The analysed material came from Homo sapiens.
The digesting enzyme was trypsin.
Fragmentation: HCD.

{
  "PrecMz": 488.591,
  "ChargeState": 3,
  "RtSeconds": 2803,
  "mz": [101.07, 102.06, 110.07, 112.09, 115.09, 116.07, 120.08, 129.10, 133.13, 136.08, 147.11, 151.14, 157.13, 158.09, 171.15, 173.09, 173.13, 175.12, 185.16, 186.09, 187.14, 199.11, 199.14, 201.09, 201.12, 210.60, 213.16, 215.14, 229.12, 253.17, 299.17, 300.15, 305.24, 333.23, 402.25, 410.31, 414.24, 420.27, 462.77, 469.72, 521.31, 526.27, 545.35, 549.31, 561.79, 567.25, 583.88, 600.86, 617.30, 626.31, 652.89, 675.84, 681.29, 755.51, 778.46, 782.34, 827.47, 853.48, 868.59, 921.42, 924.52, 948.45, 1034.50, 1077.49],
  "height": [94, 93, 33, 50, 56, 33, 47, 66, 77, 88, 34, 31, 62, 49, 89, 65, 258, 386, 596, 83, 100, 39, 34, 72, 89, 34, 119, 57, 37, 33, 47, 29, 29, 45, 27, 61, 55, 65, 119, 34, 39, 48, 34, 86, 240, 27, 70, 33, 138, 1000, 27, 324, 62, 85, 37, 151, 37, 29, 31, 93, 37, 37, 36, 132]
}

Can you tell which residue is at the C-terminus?
That is arginine (R).

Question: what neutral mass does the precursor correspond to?
1462.751 Da; that is (m/z − 1.00728) times 3.

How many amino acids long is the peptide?
It contains 12 residues.

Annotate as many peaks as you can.
175.12 = y1; 567.25 = y4; 681.29 = y5; 782.34 = y6; 469.72 = y7(2+); 526.27 = y8(2+); 561.79 = y9(2+); 626.31 = y10(2+); 675.84 = y11(2+); 213.16 = b2; 158.09 = y1-NH3; 921.42 = y7-NH3; 1034.50 = y8-NH3; 617.30 = y10-H2O(2+); 185.16 = a2; 173.09 = internal EA-CO; 201.09 = internal EA; 201.12 = internal VE-CO; 229.12 = internal VE; 300.15 = internal VEA; 102.06 = immonium E; 112.09 = immonium R-NH3; 136.08 = immonium Y

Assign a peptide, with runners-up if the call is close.
LVEAIRTNYNDR (firm)